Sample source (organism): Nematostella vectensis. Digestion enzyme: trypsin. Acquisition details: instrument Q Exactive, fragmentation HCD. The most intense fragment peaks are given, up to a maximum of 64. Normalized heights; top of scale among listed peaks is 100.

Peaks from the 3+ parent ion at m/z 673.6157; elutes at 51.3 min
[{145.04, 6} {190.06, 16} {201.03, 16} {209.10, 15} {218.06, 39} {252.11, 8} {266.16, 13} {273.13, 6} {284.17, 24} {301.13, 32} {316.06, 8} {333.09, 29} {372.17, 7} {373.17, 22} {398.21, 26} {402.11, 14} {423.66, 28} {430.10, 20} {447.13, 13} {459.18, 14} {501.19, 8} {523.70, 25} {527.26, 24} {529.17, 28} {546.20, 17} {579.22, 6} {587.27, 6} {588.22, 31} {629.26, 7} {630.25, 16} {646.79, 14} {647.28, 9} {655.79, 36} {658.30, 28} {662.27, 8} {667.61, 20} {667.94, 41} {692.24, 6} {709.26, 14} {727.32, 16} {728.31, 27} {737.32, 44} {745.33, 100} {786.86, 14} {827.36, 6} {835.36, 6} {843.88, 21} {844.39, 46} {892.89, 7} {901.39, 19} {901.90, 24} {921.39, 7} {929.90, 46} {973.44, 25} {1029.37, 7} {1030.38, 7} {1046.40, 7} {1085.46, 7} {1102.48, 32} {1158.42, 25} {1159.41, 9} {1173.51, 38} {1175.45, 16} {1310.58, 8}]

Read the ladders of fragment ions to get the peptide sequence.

In neutral form, the 3+ precursor at m/z 673.6157 has a mass of 2017.825 Da.

y ions, from the C-terminus, starting at water plus a proton (19.018):
y2 284.17: +265.15 = possibly H + K
y3 398.21: +114.04 = N
y4 527.26: +129.05 = E
y5 658.30: +131.04 = M
y6 745.33: +87.03 = S
y7 844.39: +99.06 = V
y8 973.44: +129.05 = E
y9 1102.48: +129.04 = E
y10 1173.51: +71.03 = A
y11 1310.58: +137.07 = H
From the end of the y ladder to the whole peptide (MH+): 708.25 = a stretch that the mass alone does not identify

b ions in order from the N-terminus, measured from a proton (1.007):
b2 218.06: +217.05 = possibly C(+57.02) + G
b3 333.09: +115.03 = D
b4 447.13: +114.04 = N
b5 546.20: +99.07 = V
b6 709.26: +163.06 = Y
b ion 1046.40: +337.14 = a stretch that the mass alone does not identify
b ion 1175.45: +129.05 = E

These steps get as far as <gap 217.05>DNVYHAEEVSMEN<gap 265.15>, leaving the gaps open.

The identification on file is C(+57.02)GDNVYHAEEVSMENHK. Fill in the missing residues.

217.05 Da is C(+57.02)G, whose residues add up to 217.052.
265.15 Da is HK, whose residues add up to 265.154.
Peptide mass: 2017.826 Da (calculated).

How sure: confident, 99%
Assignments:
190.06 → a2
209.10 → internal HA
218.06 → b2
252.11 → internal NH
266.16 → y2-H2O
273.13 → internal YH-CO
284.17 → y2
301.13 → internal YH
333.09 → b3
372.17 → internal YHA
373.17 → y6^2
398.21 → y3
423.66 → b7^2
430.10 → b4-NH3
447.13 → b4
459.18 → b8^2
523.70 → b9^2
527.26 → y4
529.17 → b5-NH3
546.20 → b5
579.22 → b10-H2O^2
587.27 → y10^2
588.22 → b10^2
646.79 → y11-H2O^2
647.28 → y11-NH3^2
655.79 → y11^2
658.30 → y5
667.61 → parent-H2O^3
667.94 → parent-NH3^3
692.24 → b6-NH3
709.26 → b6
727.32 → y6-H2O
728.31 → y6-NH3
737.32 → y12^2
745.33 → y6
786.86 → y13^2
827.36 → y7-NH3
835.36 → y14-NH3^2
843.88 → y14^2
844.39 → y7
901.39 → y15^2
901.90 → y15^2 isotope
921.39 → y16-NH3^2
929.90 → y16^2
973.44 → y8
1029.37 → b9-NH3
1030.38 → b9-NH3 isotope
1046.40 → b9
1085.46 → y9-NH3
1102.48 → y9
1158.42 → b10-NH3
1173.51 → y10
1175.45 → b10
1310.58 → y11